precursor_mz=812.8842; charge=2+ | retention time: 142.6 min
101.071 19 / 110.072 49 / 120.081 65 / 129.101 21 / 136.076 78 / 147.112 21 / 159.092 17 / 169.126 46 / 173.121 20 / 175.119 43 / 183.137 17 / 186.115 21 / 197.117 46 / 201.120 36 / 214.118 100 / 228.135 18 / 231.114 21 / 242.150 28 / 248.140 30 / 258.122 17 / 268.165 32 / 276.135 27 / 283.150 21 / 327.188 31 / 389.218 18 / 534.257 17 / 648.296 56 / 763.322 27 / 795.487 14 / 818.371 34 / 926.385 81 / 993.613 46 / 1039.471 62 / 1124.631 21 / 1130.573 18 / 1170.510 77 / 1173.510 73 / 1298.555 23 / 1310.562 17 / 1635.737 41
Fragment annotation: y1 (175.119), y4 (534.257), y5 (648.296), y6 (763.322), y7 (926.385), y8 (1039.471), y9 (1170.510), y10 (1298.555), b2 (214.118), immonium Q (101.071), immonium Y (136.076)
Best hit: VNLQMIYDNPLC[Methylthio]R
Conf.: 0.99
Chemical formula: C69H113N19O20S3
Theoretical neutral mass: 1623.7571 Da
Bonds covered: 9 of 12
Order not fixed by the main ion series: V1-N2, P10-C12

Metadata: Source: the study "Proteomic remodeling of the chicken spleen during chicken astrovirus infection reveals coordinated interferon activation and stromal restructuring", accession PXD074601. Sample species: Gallus gallus. Sample details: strain: specific-pathogen-free White Leghorn; material: spleen; time: 4 days post-infection. Cleaved with trypsin. Acquisition was done on Q Exactive.